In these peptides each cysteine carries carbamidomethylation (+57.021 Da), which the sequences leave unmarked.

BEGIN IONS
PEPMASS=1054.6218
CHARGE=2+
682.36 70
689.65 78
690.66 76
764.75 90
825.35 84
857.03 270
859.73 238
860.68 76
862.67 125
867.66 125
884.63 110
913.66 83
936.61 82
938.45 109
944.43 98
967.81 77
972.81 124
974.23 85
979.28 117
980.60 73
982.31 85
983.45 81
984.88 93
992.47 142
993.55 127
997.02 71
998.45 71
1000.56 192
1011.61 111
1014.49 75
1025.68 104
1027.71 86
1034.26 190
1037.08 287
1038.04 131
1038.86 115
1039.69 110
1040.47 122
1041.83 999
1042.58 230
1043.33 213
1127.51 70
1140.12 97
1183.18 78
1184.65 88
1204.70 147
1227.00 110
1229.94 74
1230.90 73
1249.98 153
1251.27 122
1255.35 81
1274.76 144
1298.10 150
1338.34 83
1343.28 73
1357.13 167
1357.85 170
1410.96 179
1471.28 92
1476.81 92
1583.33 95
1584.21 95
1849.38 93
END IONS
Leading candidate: GIAGNILLGDVILAVDNLSIK [90%]
Elemental formula: C95H166N24O29
Calculated monoisotopic mass: 2107.2253 Da
Observed mass: 2107.229 Da
Order not fixed by the main ion series: G1-I6, G9-I12, A14-V15, D16-K21
Annotation: y6 = 689.65 | y8 = 859.73 | y8 13C = 860.68 | y9 = 972.81 | b13 = 1249.98 | y13 = 1357.13 | y15 = 1583.33 | y15 13C = 1584.21 | b19 or y18-H2O = 1849.38

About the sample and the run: Organism: Selaginella moellendorffii. Cleavage enzyme: trypsin. Acquisition was done on Orbitrap Fusion Lumos. Fragment m/z values are accurate only to about 0.5.